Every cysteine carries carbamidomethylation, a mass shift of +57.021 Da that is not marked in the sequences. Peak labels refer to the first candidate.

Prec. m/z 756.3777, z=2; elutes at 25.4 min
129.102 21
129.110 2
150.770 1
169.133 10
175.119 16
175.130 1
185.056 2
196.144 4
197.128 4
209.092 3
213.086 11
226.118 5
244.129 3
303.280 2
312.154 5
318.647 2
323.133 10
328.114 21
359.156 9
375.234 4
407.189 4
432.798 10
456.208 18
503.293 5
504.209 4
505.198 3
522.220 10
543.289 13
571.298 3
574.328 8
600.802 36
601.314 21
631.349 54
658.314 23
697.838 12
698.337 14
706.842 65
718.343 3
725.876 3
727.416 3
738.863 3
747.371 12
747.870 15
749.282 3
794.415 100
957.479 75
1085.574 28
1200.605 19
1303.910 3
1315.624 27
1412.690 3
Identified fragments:
175.12: y_1 +R
375.23: y_3 +TV
503.29: y_4 +Q
574.33: y_5 +A
631.35: y_6 +G
794.42: y_7 +Y
957.48: y_8 +Y
1085.57: y_9 +K
543.29: y_9++
1200.61: y_10 +D
600.80: y_10++
1315.62: y_11 +N(deam)
658.31: y_11++
1412.69: y_12 +P
706.84: y_12++
197.13: b_2 +VP
312.15: b_3 +N(deam)
718.34: b_6 +DKY
697.84: y_12-H2O++
698.34: y_12-NH3++
169.13: a_2
747.37: prec-H2O++
747.87: prec-NH3++
213.09: PN(deam) internal
244.13: DK internal
328.11: PN(deam)D internal
359.16: N(deam)DK internal
407.19: DKY internal
456.21: PN(deam)DK internal
522.22: N(deam)DKY internal
Best match: VPN(deam)DKYYGAQTVR [confident, 99%]
PTMs: deamidation on N3
Calculated monoisotopic mass: 1510.7416 Da
Precursor error: -0.5 ppm
Explained intensity: 85%
Protein: Fumarate hydratase, mitochondrial (FH, P07954)
Position in protein: 62-74
Protein's organism: Homo sapiens
Neutral mass: 1510.741 Da

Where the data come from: Sample source (organism): Homo sapiens. Digestion enzyme: trypsin. Fragmentation technique: HCD.